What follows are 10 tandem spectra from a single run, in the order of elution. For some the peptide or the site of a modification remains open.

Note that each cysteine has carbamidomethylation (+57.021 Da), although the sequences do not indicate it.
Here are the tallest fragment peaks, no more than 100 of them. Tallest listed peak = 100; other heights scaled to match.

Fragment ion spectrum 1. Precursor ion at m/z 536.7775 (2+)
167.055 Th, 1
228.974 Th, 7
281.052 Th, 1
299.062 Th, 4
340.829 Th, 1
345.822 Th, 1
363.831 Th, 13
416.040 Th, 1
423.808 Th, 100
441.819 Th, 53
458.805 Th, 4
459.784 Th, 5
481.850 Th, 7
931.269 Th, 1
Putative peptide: no peptide assigned

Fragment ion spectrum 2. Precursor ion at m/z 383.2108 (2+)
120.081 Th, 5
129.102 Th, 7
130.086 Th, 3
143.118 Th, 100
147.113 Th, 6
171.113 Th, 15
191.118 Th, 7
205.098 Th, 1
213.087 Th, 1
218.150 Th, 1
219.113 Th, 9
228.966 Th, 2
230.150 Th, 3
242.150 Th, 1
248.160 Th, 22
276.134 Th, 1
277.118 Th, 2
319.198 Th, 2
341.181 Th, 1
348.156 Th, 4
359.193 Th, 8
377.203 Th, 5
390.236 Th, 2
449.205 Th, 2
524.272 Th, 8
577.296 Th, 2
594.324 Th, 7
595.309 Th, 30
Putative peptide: GIAFETK
How sure: fairly high, 85%
Stretches of unproven order: G1-I2
Ion assignments:
120.081: imm(F)
129.102: y1-H2O
130.086: y1-NH3
143.118: a2
147.113: y1
171.113: b2
191.118: int(AF-CO)
219.113: int(AF)
230.150: y2-H2O
242.150: b3
248.160: y2
277.118: int(FE)
348.156: int(AFE)
359.193: y3-H2O
377.203: y3
449.205: int(AFET)
524.272: y4
577.296: y5-H2O
595.309: y5

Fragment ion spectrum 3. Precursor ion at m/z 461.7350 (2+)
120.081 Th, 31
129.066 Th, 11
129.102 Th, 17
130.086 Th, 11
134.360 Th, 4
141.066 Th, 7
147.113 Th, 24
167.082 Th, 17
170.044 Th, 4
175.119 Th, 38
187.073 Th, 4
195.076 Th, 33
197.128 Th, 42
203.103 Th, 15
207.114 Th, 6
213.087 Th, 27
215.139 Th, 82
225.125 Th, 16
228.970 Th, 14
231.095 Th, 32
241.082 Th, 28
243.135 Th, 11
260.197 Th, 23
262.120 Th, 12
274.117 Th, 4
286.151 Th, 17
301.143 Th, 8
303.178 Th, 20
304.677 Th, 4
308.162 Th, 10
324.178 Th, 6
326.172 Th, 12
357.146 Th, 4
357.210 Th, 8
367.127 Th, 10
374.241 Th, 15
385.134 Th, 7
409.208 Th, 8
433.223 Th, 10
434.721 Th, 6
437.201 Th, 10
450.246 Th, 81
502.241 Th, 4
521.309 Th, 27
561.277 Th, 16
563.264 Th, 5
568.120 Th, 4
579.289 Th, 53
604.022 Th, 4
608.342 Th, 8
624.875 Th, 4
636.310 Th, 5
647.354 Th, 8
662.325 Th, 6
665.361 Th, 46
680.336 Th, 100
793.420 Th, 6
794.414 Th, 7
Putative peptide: ELTEFQR
How sure: high, 98%
Stretches of unproven order: none
Ion assignments:
120.081: imm(F)
175.119: y1
203.103: int(TE-CO)
213.087: int(TE-H2O)
215.139: a2
225.125: b2-H2O
231.095: int(TE)
243.135: b2
286.151: y2-NH3
303.178: y2
326.172: b3-H2O
433.223: y3-NH3
450.246: y3
561.277: y4-H2O
579.289: y4
662.325: y5-H2O
680.336: y5
793.420: y6

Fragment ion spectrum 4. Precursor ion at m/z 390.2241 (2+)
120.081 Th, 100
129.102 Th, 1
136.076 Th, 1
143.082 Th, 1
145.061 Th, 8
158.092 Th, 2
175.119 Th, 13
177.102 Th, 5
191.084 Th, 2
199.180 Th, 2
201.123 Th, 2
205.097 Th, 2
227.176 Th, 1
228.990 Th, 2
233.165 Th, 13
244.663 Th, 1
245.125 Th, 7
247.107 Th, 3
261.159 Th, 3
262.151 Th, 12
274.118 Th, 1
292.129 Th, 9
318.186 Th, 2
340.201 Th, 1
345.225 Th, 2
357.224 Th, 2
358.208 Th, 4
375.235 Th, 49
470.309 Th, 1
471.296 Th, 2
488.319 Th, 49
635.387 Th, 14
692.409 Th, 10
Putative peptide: SGFILSR
How sure: high, 98%
Stretches of unproven order: none
Ion assignments:
120.081: imm(F)
145.061: b2
158.092: y1-NH3
175.119: y1
177.102: int(GF-CO)
199.180: int(IL-CO)
201.123: int(LS)
205.097: int(GF)
227.176: int(IL)
233.165: int(FI-CO)
244.663: y4 2+
245.125: y2-NH3
261.159: int(FI)
262.151: y2
274.118: b3-H2O
292.129: b3
357.224: y3-H2O
358.208: y3-NH3
375.235: y3
470.309: y4-H2O
471.296: y4-NH3
488.319: y4
635.387: y5
692.409: y6

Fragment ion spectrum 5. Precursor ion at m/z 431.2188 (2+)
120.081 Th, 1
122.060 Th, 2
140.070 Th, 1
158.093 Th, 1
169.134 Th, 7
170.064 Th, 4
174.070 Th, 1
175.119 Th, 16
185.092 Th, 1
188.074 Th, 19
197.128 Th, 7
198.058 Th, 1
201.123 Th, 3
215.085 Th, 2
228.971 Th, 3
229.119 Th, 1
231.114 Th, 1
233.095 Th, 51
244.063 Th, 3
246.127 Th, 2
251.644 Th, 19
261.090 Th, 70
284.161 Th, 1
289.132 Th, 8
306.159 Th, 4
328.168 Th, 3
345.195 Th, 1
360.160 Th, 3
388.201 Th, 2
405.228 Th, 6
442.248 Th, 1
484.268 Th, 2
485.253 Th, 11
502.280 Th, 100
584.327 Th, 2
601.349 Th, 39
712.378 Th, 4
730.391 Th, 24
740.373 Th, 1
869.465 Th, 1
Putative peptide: MEVPVMR
How sure: high, 98%
Stretches of unproven order: none
Ion assignments:
158.093: y1-NH3
169.134: int(VP-CO)
175.119: y1
197.128: int(VP)
201.123: int(EV-CO)
229.119: int(EV)
231.114: int(VM)
233.095: a2
251.644: y4 2+
261.090: b2
289.132: y2-NH3
306.159: y2
328.168: int(PVM)
360.160: b3
388.201: y3-NH3
405.228: y3
484.268: y4-H2O
485.253: y4-NH3
502.280: y4
584.327: y5-NH3
601.349: y5
712.378: y6-H2O
730.391: y6

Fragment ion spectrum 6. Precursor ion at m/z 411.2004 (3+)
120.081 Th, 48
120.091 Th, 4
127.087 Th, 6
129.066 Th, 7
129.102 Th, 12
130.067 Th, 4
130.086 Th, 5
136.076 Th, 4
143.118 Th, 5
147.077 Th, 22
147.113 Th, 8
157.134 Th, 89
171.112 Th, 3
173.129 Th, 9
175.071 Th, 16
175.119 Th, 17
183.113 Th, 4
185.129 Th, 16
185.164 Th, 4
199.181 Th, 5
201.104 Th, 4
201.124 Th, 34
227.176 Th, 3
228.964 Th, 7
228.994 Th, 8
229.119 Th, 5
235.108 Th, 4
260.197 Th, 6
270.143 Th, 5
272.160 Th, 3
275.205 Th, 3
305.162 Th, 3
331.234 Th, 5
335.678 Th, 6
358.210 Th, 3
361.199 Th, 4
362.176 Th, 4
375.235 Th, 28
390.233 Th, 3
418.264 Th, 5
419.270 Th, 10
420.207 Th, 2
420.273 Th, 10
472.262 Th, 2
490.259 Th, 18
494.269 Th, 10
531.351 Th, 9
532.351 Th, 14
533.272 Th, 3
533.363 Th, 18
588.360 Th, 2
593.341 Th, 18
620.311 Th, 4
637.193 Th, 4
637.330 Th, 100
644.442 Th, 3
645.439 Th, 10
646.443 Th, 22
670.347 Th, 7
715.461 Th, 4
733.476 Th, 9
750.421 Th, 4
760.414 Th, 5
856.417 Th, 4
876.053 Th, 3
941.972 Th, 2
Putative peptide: unknown

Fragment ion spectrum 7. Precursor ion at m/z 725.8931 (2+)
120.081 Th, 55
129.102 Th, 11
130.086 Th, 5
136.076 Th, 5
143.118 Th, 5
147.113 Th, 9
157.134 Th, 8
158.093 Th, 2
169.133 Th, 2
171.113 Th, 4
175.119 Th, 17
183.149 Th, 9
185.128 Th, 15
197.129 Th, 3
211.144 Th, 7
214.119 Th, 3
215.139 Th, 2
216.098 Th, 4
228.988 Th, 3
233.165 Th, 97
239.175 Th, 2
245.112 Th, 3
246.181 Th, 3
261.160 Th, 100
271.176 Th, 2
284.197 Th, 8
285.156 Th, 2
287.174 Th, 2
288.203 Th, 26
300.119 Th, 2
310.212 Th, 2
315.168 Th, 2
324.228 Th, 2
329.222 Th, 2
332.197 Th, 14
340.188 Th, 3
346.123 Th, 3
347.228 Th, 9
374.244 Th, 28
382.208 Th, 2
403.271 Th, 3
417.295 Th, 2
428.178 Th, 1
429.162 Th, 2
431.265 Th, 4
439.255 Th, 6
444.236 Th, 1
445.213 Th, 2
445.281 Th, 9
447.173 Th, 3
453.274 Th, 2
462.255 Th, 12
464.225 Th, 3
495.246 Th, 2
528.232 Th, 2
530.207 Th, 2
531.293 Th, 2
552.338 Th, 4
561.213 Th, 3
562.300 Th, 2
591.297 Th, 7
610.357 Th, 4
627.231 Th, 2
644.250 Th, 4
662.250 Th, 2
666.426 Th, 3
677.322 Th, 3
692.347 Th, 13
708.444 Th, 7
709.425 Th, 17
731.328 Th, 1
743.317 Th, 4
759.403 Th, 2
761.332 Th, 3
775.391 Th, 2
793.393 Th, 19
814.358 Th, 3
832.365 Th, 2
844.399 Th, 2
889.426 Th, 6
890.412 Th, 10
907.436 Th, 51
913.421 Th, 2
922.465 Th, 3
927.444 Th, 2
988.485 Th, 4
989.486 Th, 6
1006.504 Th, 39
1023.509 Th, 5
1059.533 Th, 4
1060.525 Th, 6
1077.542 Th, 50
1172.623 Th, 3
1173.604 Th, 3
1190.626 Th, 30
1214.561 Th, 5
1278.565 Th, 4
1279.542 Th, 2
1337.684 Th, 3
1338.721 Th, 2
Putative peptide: unassigned

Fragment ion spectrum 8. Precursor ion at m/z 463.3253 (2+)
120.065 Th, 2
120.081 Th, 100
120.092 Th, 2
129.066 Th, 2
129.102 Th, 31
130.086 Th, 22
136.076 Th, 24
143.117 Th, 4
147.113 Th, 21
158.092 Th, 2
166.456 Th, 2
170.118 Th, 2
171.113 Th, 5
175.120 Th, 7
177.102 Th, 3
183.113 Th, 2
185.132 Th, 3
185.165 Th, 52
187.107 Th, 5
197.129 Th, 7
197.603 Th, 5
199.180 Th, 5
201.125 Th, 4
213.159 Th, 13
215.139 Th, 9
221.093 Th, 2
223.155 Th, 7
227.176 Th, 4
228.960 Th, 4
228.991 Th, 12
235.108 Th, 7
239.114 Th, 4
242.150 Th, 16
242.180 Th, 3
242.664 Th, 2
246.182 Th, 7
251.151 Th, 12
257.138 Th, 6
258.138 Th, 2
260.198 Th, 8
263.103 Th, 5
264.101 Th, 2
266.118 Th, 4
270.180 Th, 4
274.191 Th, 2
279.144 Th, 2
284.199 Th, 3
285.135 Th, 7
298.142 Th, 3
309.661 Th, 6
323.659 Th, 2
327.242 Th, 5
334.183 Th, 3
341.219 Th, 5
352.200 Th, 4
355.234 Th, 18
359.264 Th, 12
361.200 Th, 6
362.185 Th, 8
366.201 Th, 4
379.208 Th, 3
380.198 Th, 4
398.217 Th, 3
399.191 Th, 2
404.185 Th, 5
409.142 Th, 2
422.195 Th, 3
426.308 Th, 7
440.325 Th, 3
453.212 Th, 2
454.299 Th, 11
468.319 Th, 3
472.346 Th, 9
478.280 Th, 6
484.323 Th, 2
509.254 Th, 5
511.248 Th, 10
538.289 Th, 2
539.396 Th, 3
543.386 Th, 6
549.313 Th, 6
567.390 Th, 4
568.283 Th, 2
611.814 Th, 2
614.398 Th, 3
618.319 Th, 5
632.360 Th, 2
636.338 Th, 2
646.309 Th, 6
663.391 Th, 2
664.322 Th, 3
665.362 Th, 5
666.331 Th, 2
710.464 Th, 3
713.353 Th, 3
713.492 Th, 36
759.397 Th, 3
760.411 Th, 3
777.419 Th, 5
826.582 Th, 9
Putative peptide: VLGLALVLK
How sure: high, 99%
Stretches of unproven order: none
Ion assignments:
129.102: y1-H2O
130.086: y1-NH3
147.113: y1
185.165: a2
213.159: b2
242.150: int(GLA)
260.198: y2
270.180: b3
284.199: int(LGL)
355.234: int(LGLA)
359.264: y3
426.308: a5
454.299: b5
472.346: y4
543.386: y5
567.390: b6
713.492: y7
826.582: y8

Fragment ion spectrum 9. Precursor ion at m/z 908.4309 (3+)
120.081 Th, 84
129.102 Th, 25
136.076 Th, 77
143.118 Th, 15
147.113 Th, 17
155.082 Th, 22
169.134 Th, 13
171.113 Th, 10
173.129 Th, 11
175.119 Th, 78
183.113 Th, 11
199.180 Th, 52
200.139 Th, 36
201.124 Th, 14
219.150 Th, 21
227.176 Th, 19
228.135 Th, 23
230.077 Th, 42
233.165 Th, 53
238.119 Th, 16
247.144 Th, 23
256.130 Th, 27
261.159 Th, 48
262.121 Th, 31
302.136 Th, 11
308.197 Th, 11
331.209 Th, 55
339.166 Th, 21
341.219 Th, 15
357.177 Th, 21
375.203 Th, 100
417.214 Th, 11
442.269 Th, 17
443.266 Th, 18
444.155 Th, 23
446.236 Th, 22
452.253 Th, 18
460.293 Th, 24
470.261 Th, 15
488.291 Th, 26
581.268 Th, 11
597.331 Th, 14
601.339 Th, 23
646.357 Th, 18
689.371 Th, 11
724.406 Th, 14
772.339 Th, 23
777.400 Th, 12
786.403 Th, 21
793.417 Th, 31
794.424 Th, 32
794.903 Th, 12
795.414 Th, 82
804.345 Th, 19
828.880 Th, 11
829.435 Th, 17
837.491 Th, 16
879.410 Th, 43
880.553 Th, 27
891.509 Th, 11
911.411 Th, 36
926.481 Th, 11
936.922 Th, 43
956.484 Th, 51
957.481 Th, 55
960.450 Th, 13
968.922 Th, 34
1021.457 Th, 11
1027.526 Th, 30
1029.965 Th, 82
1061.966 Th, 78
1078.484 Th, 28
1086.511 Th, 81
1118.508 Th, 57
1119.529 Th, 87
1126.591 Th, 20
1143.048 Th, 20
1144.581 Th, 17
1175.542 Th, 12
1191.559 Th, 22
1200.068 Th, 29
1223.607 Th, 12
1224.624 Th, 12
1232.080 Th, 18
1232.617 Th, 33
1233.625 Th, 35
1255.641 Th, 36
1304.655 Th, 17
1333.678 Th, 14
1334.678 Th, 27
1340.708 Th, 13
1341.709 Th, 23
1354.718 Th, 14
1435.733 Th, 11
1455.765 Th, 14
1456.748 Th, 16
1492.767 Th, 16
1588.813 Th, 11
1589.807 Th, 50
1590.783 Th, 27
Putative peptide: LFNILWDTIGSETGM[+15.9949]RYEQYDR
How sure: fairly high, 90%
Stretches of unproven order: L1-F2, T8-I9, G10-E18, Q19-D21
Ion assignments:
120.081: imm(F)
136.076: imm(Y)
175.119: y1
233.165: a2
261.159: b2
341.219: int(NIL)
375.203: b3
460.293: a4
488.291: b4
581.268: y4
804.345: y13 2+
879.410: y15-CH4SO 2+
911.411: y15 2+
936.922: y16-CH4SO 2+
968.922: y16 2+
1029.965: y17-CH4SO 2+
1061.966: y17 2+
1086.511: y18-CH4SO 2+
1118.508: y18 2+
1200.068: y20-CH4SO 2+
1232.080: y20 2+

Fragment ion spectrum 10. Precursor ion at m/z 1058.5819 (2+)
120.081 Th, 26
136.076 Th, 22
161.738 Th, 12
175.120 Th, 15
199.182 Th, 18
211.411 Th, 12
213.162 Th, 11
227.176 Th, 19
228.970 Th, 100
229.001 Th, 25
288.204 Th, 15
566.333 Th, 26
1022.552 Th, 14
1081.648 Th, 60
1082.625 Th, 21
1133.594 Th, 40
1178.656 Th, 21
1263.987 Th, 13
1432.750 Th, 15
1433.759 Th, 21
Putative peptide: not identified

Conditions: The digest was prepared with trypsin. Acquisition details: instrument Orbitrap Exploris 480, fragmentation HCD.